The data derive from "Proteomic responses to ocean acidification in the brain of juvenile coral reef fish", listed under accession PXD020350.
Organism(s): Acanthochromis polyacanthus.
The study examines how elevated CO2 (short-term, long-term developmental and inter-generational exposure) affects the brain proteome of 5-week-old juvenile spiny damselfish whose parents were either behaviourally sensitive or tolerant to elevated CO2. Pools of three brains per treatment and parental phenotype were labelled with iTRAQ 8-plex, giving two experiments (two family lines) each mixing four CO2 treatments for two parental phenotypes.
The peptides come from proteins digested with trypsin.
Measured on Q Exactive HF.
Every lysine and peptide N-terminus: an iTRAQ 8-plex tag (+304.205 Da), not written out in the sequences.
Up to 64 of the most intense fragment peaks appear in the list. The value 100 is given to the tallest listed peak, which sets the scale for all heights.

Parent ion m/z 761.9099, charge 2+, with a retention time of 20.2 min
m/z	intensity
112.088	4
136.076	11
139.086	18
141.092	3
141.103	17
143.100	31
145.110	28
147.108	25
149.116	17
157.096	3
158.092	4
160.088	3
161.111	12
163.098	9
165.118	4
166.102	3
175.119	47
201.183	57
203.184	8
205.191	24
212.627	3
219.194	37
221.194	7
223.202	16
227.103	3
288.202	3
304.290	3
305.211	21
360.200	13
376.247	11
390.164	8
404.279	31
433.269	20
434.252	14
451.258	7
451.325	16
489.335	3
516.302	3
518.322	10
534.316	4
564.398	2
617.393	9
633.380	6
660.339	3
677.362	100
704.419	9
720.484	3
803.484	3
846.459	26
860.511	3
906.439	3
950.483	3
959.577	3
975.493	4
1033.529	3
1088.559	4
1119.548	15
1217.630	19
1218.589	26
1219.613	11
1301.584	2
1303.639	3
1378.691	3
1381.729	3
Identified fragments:
112.088 → immonium R-NH3
136.076 → immonium Y
158.092 → y(1)-NH3
175.119 → y(1)
288.202 → y(2)
305.211 → intact tag
390.164 → int(PEY)
404.279 → b(1)
451.258 → y(3)
518.322 → b(2)
617.393 → b(3)
660.339 → y(5)-NH3
677.362 → y(5)
846.459 → b(5)
906.439 → y(7)
1119.548 → y(9)
1218.589 → b(8)-NH3
Peptide: VNVNDPEYIR (99%)
Modifications: only the fixed ones | Mass error: -2.7 ppm | Explained intensity: 40% | Backbone bonds with an ion: 7 of 9 | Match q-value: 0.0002 | Observed mass: 1521.805 Da | Residues the ladder does not order: N4-D5, P6-E7